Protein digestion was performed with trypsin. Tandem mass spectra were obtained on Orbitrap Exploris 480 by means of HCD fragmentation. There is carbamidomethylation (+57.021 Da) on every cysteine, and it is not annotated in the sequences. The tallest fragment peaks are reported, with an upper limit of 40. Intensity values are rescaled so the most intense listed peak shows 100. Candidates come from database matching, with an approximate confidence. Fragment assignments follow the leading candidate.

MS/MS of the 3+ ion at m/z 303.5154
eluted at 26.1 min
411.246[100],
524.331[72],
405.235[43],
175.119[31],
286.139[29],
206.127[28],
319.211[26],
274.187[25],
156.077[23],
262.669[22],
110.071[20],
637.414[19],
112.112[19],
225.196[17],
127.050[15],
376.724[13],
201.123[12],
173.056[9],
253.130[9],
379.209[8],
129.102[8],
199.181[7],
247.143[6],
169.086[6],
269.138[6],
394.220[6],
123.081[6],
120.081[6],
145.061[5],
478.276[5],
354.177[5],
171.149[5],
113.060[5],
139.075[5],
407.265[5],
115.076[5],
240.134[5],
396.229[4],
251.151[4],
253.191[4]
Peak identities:
m/z 110.071: immonium H
m/z 129.102: a2
m/z 145.061: internal GD-CO
m/z 173.056: internal GD
m/z 175.119: y1
m/z 206.127: y3^2
m/z 251.151: internal LH
m/z 262.669: y4^2
m/z 274.187: y2
m/z 286.139: internal GDL
m/z 319.211: y5^2
m/z 376.724: y6^2
m/z 394.220: y3-NH3
m/z 396.229: y7-H2O^2
m/z 405.235: y7^2
m/z 411.246: y3
m/z 524.331: y4
m/z 637.414: y5
Sequence: VGDLLHVR
How sure: almost certain
Mods: none | Molecular formula: C40H69N13O11 | Theoretical neutral mass: 907.5240 Da | Precursor error: +0.5 ppm | Explained intensity: 72% | Protein match: Acyl-CoA thioesterase (C0Q91_10665, A0A2A2UQ12) | Position in protein: 80-87 | Measured neutral mass: 907.524 Da | Residues whose order the peaks leave open: none